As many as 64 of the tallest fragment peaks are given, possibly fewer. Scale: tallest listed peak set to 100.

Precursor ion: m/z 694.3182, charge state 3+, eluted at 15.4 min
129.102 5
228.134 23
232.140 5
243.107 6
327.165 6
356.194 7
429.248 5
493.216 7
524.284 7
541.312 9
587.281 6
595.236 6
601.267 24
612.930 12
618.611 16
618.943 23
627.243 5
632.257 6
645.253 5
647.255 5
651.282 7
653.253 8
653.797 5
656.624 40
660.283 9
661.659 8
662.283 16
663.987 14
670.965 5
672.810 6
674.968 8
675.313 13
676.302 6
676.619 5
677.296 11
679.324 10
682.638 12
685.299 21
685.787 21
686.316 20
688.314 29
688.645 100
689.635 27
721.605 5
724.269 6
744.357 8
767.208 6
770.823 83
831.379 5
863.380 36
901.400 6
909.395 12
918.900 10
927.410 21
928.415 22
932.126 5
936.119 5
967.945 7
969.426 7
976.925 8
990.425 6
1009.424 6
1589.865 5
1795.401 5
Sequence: LNQGKPC[Carbamidomethyl]TC[Carbamidomethyl]IGKEC[Carbamidomethyl]QC[Carbamidomethyl]K
Assignment confidence: high
Modifications: carbamidomethylation on C7, carbamidomethylation on C9, carbamidomethylation on C14 and carbamidomethylation on C16 | Molecular formula: C82H141N27O28S4 | Intensity explained: 52% | Precursor neutral mass: 2079.933 Da
Labelled peaks:
ion	m/z
y1-H2O	129.10
b2	228.13
int. NQ	243.11
b3	356.19
b5-NH3	524.28
b5	541.31
y4	595.24
y15(3+)	618.61
y15(3+) iso1	618.94
int. PC[Carbamidomethyl]TC[Carbamidomethyl]I	632.26
y16(3+)	656.62
prec-H2O(3+)	688.31
prec-NH3(3+)	688.65
y5	724.27
y12(2+)	770.82
y14(2+)	863.38
y7	909.40
y15-NH3(2+)	918.90
y15(2+)	927.41

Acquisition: Sample details: run type: standard. The fragmentation method was HCD. These are synthetic peptides, not a digest.